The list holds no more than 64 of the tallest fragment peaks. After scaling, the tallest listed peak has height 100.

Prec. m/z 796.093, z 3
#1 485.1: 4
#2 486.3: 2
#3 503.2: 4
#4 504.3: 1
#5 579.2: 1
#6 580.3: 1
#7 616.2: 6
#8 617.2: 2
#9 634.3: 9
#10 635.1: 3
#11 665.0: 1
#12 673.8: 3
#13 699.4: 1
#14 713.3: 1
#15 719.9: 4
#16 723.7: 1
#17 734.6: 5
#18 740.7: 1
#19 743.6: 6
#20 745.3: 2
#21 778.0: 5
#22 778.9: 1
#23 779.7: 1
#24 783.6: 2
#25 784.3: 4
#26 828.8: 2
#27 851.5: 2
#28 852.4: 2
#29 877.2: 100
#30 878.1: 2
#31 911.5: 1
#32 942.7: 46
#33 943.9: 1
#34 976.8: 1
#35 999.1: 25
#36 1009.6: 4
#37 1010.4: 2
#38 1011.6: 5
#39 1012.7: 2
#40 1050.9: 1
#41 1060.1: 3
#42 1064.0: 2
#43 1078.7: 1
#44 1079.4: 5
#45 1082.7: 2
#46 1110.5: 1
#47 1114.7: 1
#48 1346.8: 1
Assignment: SAAC[Carbamidomethyl]LMPPLVYSPHIVQYVLK
Estimated confidence: 90%
Elemental formula: C111H176N26O28S2; Monoisotopic mass: 2385.2589 Da; Intensity explained: 75%; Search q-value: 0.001; Observed mass: 2385.257 Da; Stretches of unproven order: S1-A2, P8-V10, Y11-K21
Assigned peaks:
877.2 y15^2
942.7 y16^2
999.1 y17^2
634.3 b6
743.6 y19^3
616.2 b6-H2O
719.9 y18^3
485.1 b5-H2O
503.2 b5
673.8 y11^2
635.1 b6 13C
828.8 y14^2
617.2 b6-H2O 13C

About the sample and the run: Source organism: Oryza sativa. Sample details: material: undifferentiated cultured cells; extract: tryptic digest. Digestion was done with trypsin. Instrument | LTQ Orbitrap. Fragment tolerance: 0.5 m/z.